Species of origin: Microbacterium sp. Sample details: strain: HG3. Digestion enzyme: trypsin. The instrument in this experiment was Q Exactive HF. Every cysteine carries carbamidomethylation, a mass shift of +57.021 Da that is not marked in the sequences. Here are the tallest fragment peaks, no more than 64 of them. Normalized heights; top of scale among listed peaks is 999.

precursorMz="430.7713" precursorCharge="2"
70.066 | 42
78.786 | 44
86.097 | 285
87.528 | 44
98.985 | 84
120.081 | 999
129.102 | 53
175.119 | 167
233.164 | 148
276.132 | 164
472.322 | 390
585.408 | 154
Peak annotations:
ion	m/z
y1+	175.119
y4+	472.322
y5+	585.408
b3+	276.132
immonium L/I	86.097
immonium F	120.081
Putative IDs:
1) AGFIALLR (confidence 90%)
Calculated mass: 859.5280 Da
Mass error: +0.1 ppm
Bond coverage: 3 of 7
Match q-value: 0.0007
Residues whose order the peaks leave open: A1-F3, A5-L7